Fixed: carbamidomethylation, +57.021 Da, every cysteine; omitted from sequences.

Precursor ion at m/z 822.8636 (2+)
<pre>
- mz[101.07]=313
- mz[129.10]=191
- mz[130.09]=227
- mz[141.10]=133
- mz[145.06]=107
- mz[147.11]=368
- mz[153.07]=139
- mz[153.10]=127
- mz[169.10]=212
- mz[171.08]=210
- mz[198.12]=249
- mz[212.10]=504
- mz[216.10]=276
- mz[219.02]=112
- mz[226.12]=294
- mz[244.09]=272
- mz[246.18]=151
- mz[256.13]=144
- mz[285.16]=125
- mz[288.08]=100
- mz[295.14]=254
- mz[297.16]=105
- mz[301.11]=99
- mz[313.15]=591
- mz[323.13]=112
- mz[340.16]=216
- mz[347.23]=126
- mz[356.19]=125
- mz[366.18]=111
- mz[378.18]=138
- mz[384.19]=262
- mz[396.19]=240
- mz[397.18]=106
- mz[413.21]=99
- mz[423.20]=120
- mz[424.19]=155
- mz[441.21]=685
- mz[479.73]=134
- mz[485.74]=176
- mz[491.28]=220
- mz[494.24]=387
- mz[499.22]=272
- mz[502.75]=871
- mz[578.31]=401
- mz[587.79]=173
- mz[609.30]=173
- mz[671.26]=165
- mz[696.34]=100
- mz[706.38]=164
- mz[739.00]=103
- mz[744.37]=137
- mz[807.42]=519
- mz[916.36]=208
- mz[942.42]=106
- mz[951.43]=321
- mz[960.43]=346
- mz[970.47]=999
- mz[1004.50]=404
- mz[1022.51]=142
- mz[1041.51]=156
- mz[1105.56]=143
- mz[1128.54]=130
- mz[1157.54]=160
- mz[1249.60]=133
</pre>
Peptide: unidentified

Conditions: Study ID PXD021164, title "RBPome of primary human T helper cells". Source organism: Homo sapiens. Conditions of this sample: material: induced regulatory CD4+ T cells; treatment: UV crosslinking; extract: oligo-dT RNA interactome capture eluate, RNase treated. Proteins were subjected to digestion with trypsin. Data were collected with HCD fragmentation on Q Exactive HF.